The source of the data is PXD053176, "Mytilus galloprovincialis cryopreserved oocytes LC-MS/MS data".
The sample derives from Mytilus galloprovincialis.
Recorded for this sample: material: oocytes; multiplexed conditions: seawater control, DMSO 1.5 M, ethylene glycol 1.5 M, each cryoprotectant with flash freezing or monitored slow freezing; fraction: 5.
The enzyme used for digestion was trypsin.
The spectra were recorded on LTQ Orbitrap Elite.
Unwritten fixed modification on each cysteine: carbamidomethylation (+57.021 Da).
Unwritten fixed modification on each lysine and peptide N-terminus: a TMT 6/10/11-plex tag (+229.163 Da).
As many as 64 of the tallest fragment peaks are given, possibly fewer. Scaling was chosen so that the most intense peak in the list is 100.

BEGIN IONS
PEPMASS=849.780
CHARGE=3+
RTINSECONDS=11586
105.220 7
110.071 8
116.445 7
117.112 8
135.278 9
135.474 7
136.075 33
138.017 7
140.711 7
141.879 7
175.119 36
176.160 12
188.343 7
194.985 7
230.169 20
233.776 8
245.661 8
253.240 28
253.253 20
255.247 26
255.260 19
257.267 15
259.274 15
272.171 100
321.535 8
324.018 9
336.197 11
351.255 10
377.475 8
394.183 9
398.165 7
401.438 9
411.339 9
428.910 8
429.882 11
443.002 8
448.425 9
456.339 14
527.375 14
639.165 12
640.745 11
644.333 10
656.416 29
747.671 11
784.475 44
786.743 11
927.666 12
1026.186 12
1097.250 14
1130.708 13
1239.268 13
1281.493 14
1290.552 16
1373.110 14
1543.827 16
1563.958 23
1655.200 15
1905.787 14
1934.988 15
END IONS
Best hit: LLAEQLYENAM[Oxidation]IGAGLLDDPR [high]
Mods: oxidation on M11
Molecular formula: C109[13C]4H184N27[15N]O36S
Calculated mass: 2546.3253 Da
Intensity explained: 33%
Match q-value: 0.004
Measured neutral mass: 2546.318 Da
Order taken from the database: L1-L2, L6-D19
Fragment matches:
y2: 272.171
b5: 784.475
y1: 175.119
Imm-Y: 136.075
b4: 656.416
cleaved tag: 230.169
b2: 456.339
b3: 527.375